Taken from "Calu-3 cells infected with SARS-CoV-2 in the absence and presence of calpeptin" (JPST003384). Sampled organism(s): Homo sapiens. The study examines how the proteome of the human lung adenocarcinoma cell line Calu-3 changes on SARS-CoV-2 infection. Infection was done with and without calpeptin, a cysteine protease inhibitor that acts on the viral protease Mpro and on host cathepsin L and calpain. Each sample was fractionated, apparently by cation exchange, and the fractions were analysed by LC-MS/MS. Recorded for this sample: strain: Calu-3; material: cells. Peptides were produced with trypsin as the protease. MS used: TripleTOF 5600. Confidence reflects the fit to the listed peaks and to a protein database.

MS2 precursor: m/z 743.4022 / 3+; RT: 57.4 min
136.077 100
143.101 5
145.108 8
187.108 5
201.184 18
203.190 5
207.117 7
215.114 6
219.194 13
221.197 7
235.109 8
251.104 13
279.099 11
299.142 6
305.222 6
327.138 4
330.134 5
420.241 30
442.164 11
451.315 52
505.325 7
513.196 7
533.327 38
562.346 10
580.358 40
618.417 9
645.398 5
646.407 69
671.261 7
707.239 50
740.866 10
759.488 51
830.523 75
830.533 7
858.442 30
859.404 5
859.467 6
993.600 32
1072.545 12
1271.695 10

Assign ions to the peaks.
451.315 [y1 +K(+304.21)] | 580.358 [y2 +E] | 858.442 [y4 +DY] | 1072.545 [y6 +DV] | 420.241 [b1 +(+304.21)-D] | 533.327 [b2 +L] | 646.407 [b3 +L] | 759.488 [b4 +I] | 830.533 [b5 +A] | 993.600 [b6 +Y] | 1271.695 [b8 +YD] | 562.346 [y2-H2O] | 505.325 [a2] | 618.417 [a3] | 235.109 [int. AY] | 251.104 [int. YD-CO] | 279.099 [int. YD] | 442.164 [int. YYD] | 513.196 [int. AYYD] | 136.077 [Y immonium]

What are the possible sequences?
(+304.21)-DLLIAYYDVDYEK(+304.21)
Est. probability: 99%